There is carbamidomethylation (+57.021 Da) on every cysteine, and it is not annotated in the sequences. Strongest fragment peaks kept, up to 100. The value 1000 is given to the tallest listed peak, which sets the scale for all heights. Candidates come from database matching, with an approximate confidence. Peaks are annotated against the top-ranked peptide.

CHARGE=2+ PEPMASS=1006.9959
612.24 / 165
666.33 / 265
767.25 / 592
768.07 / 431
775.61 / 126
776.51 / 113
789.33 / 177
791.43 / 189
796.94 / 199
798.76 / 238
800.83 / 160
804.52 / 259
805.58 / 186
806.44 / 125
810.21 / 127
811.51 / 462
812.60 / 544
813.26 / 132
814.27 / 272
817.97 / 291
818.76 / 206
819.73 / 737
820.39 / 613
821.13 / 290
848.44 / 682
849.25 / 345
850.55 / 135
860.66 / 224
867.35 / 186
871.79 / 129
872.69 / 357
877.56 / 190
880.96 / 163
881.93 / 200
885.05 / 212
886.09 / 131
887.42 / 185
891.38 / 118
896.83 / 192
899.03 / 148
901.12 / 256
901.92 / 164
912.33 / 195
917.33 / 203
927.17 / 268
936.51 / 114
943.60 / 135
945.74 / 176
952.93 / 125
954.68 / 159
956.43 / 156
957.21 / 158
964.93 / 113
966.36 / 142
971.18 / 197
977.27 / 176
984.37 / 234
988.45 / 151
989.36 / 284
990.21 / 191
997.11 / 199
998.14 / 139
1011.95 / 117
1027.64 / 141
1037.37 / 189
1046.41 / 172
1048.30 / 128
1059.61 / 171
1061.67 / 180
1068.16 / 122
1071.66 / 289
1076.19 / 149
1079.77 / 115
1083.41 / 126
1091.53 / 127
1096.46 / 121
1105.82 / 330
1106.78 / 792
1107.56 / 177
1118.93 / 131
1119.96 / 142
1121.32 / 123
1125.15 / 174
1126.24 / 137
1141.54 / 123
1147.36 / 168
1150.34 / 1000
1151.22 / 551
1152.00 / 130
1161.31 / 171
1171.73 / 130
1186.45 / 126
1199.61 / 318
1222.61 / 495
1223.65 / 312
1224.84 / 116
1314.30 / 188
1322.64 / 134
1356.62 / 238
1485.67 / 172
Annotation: {"y6": 666.33, "y10": 1141.54, "y12 +SQ": 1356.62, "y13 +E": 1485.67}
Peptide matches:
1. SELVVESQM[Oxidation]QSIFTDVGK: tentative
Measured neutral mass: 2011.977 Da

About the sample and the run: Material from Equus caballus was analysed. Tissue homogenized in RIPA buffer, SDS-PAGE, gel bands excised, in-gel trypsin digestion; nanoLC on PepMap C18 with a 60 min gradient, Orbitrap Fusion positive mode, DDA with CID ion-trap MS/MS. Enzymatic digestion was performed using trypsin. Source instrument: Orbitrap Fusion. Expect fragment mass errors of up to 0.5 m/z.